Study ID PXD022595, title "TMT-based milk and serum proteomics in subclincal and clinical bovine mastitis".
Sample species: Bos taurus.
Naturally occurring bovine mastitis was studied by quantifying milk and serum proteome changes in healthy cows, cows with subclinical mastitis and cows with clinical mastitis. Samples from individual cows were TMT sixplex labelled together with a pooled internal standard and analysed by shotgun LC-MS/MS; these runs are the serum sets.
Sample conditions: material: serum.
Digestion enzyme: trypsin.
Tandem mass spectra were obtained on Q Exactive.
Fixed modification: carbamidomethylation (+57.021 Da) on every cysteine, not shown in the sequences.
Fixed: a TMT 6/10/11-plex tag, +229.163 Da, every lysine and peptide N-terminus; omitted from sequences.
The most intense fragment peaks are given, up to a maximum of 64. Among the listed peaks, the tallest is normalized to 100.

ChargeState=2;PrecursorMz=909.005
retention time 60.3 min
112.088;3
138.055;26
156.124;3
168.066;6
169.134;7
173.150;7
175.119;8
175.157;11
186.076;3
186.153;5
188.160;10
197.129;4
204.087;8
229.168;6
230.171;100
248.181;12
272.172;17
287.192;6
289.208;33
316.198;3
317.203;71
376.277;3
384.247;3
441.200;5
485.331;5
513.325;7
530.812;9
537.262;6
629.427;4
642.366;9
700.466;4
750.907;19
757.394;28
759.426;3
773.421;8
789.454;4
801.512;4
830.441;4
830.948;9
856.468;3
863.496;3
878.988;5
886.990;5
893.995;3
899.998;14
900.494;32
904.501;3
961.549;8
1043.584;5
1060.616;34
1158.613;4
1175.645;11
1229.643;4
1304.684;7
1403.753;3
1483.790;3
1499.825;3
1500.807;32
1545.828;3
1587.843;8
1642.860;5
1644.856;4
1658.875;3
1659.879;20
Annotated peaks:
| m/z | ion |
|---|---|
| 175.119 | y1 +R |
| 272.172 | y2 +P |
| 629.427 | y3 +K |
| 700.466 | y4 +A |
| 801.512 | y5 +T |
| 961.549 | y6 +C |
| 1060.616 | y7 +V |
| 530.812 | y7^2 |
| 1175.645 | y8 +D |
| 1304.684 | y9 +E |
| 1403.753 | y10 +V |
| 1500.807 | y11 +P |
| 750.907 | y11^2 |
| 317.203 | b1 +S |
| 513.325 | b3 +PV |
| 642.366 | b4 +E |
| 757.394 | b5 +D |
| 856.468 | b6 +V |
| 1545.828 | b10 |
| 773.421 | b10^2 |
| 1043.584 | y7-NH3 |
| 1158.613 | y8-NH3 |
| 1483.790 | y11-NH3 |
| 289.208 | a1 |
| 485.331 | a3 |
| 899.998 | prec-H2O^2 |
| 900.494 | prec-NH3^2 |
| 169.134 | int. PV-CO |
| 197.129 | int. PV |
| 441.200 | int. PVED |
| 112.088 | Imm-R-NH3 |
| 230.171 | intact tag |
Proposed peptide: SPVEDVCTAKPR
P(correct): 0.99
Modified residues: only the fixed ones; Monoisotopic mass: 1815.9919 Da; Explained intensity: 72%; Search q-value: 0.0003; Protein: Antithrombin-III (SERPINC1, P41361); Position in protein: 35-46; Species: Bos taurus